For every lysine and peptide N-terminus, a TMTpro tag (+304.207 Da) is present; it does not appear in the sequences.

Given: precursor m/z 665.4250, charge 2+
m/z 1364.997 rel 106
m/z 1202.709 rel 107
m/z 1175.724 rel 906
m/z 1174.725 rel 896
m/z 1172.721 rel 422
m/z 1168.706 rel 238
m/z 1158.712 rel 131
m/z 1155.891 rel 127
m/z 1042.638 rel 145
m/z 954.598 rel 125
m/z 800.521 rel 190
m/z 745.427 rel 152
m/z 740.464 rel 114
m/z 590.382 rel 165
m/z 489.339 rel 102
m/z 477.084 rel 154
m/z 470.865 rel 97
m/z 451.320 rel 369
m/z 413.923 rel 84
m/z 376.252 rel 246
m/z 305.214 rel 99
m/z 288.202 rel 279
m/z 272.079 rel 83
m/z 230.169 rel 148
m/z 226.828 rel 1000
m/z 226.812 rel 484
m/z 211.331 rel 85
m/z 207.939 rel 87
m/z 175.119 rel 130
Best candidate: ALTPLLEIR
Assignment confidence: high, 99%
Elemental formula: C55[13C]7H109N13[15N]2O16
Calculated mass: 1328.8352 Da
Precursor neutral mass: 1328.835 Da
Interpreted peaks: 175.119 = y1+, 288.202 = y2+, 740.464 = y6+, 954.598 = y8+, 376.252 = b1+, 489.339 = b2+, 590.382 = b3+, 800.521 = b5+, 1042.638 = b7+, 305.214 = tag ion

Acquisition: Cleavage enzyme: trypsin. MS instrument: Orbitrap Fusion Lumos.